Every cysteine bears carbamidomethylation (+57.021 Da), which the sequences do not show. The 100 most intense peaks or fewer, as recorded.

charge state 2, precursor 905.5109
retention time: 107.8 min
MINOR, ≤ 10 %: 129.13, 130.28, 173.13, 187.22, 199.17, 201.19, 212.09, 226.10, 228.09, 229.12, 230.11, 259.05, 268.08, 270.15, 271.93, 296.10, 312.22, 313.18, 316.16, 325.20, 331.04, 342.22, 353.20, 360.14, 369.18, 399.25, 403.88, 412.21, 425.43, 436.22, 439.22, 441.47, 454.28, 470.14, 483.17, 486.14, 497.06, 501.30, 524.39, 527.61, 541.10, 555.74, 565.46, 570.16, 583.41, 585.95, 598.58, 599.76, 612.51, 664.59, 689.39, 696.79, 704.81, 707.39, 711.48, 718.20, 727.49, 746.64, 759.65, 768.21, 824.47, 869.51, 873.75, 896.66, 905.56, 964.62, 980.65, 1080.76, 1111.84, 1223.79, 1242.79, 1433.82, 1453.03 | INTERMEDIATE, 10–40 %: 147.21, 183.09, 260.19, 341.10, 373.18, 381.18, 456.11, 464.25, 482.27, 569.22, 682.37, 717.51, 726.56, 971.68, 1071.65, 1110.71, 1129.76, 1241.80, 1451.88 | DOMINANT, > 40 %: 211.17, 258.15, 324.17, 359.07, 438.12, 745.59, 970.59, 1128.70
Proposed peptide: (carb)-DVTPLLGTPQPFQILK, 90%
PTMs: carbamylation on the N-terminus; Molecular formula: C84H136N20O24; Cleavages seen: 12 of 15; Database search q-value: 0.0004; Observed mass: 1809.007 Da; Residues whose order the peaks leave open: D1-V2, P9-Q10, P11-F12
Fragment annotation:
mz,ion
129.13,y1-H2O
147.21,y1
230.11,a2
258.15,b2
260.19,y2
331.04,a3
341.10,b3-H2O
359.07,b3
360.14,b3 isotope
373.18,y3
438.12,b4-H2O
439.22,b4-H2O isotope
456.11,b4
486.14,y8²⁺
501.30,y4
569.22,b5
570.16,b5 isotope
682.37,b6
711.48,a7
717.51,y13-H2O²⁺
726.56,y13²⁺
745.59,y6
746.64,y6 isotope
970.59,y8
971.68,y8 isotope
1071.65,y9
1110.71,y10-H2O
1111.84,y10-H2O isotope
1128.70,y10
1129.76,y10 isotope
1223.79,y11-H2O
1241.80,y11
1242.79,y11 isotope
1433.82,y13-H2O
1451.88,y13
1453.03,y13 isotope

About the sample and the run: Organism(s): Methylorubrum extorquens PA1. Sample details: strain: PA1; material: bacterial cells. Enzyme used for proteolysis: trypsin. Precursors were fragmented using HCD; instrument: Orbitrap Fusion. The fragment scans are low resolution (about ±0.5 m/z).